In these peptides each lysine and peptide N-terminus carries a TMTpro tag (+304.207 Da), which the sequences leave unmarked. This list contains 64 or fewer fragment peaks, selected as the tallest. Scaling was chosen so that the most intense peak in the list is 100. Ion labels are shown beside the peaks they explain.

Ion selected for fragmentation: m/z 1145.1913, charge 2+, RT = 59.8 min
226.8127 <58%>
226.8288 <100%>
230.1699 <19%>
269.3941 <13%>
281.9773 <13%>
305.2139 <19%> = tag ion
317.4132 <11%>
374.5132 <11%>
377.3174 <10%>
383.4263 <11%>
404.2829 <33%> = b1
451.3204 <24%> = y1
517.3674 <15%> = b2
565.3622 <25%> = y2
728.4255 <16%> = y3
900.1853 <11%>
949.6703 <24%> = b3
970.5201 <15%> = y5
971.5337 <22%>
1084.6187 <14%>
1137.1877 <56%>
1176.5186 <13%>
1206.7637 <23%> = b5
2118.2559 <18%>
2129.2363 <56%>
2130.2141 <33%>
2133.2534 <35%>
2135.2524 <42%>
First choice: VLKEQINQYNK
Conf.: 99%
Formula: C85[13C]21H176N20[15N]6O28
Calculated mass: 2288.3674 Da
Precursor error: +0.3 ppm
Share of listed intensity explained: 26%
Backbone bonds with an ion: 8 of 10
From protein: ATP synthase subunit alpha (atpA, Q6MGM5)
Taxon: Bdellovibrio bacteriovorus
Precursor neutral mass: 2288.368 Da

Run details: The sample was obtained from Bdellovibrio bacteriovorus HD100. The digesting enzyme was trypsin. These spectra were measured on Orbitrap Fusion Lumos.